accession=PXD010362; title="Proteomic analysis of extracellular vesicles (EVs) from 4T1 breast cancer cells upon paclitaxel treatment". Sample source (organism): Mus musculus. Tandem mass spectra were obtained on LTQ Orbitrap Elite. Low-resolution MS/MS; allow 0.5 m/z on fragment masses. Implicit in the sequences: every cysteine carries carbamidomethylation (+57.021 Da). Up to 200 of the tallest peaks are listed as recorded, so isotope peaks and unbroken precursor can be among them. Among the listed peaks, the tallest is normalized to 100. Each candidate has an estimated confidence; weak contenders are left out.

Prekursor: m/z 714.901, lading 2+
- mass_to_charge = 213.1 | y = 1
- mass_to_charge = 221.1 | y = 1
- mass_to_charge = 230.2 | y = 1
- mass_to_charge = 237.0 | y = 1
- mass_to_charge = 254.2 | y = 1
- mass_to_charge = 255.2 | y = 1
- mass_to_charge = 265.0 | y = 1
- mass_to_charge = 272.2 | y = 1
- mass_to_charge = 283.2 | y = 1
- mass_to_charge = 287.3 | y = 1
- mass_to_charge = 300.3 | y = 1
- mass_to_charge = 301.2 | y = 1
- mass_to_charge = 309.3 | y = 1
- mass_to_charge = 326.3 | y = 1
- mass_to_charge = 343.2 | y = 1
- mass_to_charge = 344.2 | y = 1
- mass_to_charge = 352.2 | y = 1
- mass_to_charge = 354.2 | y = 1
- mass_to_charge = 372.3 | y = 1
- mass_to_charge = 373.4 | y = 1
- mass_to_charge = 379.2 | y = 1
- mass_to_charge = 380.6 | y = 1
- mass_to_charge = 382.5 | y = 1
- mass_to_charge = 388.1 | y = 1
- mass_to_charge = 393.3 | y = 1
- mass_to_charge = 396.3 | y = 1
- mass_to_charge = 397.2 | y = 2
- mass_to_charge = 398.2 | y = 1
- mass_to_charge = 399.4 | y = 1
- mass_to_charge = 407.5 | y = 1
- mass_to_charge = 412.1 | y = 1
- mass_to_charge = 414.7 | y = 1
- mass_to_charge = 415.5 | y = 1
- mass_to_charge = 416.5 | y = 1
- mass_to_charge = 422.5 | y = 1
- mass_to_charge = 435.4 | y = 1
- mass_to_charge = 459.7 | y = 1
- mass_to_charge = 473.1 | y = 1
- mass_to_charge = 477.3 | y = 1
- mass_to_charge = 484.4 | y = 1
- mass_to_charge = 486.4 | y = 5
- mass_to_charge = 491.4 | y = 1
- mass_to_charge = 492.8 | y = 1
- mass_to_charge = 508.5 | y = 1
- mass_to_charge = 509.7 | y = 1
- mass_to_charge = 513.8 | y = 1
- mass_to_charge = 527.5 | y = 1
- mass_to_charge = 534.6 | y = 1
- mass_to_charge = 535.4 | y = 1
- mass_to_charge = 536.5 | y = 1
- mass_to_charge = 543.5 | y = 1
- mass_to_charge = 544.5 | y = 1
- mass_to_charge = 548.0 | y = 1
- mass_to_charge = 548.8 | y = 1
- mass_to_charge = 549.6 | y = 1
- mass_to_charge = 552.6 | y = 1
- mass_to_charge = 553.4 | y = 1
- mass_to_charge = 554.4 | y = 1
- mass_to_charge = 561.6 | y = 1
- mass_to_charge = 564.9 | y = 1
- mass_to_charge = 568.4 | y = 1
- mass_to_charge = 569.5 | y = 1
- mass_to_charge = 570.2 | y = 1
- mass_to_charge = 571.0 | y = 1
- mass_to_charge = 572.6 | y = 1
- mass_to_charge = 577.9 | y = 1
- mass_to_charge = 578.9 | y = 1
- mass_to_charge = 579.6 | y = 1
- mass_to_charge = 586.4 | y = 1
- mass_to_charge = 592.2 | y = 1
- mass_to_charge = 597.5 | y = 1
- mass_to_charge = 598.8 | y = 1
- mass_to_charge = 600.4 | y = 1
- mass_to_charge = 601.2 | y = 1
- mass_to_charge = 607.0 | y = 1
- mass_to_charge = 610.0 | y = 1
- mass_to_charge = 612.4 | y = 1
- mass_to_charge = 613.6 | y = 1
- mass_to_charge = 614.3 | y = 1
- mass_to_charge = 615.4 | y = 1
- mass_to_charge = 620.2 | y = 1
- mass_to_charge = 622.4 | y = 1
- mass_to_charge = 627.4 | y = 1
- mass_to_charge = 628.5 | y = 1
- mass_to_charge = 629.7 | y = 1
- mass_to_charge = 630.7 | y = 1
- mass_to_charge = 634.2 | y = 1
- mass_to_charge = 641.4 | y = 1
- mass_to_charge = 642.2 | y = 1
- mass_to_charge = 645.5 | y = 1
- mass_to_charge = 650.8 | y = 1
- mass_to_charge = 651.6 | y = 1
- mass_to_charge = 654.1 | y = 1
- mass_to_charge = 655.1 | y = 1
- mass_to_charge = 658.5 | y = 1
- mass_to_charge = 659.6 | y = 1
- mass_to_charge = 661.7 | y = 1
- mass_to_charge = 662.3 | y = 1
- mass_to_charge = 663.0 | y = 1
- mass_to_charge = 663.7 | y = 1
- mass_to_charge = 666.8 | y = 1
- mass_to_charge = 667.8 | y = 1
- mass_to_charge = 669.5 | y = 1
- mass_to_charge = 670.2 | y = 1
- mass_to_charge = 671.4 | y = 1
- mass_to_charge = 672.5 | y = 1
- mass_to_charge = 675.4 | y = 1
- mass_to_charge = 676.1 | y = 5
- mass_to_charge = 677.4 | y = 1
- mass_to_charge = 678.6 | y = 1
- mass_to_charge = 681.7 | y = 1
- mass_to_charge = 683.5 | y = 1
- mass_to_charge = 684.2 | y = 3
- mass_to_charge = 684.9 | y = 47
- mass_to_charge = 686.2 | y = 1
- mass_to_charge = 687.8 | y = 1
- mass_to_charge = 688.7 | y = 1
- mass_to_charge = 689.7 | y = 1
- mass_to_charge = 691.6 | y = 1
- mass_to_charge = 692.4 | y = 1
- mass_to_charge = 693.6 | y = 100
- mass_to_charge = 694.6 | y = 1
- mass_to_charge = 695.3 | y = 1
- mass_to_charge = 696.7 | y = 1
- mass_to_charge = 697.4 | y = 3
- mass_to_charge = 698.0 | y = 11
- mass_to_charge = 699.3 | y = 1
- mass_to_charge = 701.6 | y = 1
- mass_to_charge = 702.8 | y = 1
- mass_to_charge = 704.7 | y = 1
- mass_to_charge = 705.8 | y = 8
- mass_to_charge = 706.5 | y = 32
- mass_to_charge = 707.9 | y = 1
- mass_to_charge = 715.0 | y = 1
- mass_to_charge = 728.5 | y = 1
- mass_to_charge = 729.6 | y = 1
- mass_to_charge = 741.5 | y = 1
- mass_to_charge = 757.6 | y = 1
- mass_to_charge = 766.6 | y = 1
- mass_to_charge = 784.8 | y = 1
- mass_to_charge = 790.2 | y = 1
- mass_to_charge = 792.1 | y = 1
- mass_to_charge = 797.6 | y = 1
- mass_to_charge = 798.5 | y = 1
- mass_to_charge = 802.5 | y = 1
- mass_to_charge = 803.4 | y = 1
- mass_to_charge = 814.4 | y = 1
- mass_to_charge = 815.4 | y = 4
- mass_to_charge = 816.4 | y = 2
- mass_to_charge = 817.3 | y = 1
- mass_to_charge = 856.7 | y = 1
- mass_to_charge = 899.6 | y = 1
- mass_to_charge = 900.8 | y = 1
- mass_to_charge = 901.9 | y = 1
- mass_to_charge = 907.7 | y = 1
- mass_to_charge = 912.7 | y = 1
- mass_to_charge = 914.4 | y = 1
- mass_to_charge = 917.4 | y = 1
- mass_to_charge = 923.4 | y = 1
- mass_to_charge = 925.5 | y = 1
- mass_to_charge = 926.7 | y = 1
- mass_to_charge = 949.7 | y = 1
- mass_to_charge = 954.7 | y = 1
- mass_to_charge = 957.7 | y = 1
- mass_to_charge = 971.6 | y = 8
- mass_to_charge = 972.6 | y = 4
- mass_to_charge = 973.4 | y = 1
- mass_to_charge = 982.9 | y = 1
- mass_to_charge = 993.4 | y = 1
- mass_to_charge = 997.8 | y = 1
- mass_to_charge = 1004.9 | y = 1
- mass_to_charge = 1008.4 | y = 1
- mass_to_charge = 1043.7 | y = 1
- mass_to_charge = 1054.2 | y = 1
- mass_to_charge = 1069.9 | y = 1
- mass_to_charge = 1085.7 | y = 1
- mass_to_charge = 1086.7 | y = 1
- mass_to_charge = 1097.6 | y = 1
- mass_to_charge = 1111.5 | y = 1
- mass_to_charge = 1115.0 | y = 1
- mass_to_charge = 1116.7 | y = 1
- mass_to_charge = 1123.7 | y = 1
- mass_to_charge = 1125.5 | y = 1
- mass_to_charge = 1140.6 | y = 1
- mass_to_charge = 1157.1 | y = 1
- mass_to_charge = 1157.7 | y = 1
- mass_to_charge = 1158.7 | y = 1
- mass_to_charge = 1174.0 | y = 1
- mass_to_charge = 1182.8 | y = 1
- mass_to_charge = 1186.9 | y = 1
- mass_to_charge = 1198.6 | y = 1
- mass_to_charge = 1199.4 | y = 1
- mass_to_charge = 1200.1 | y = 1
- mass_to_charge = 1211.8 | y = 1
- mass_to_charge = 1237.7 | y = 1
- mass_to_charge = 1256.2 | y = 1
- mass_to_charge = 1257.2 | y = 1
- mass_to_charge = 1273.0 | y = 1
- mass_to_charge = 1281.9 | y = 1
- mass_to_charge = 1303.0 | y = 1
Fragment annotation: -
First choice: no peptide assigned
Measured neutral mass: 1427.787 Da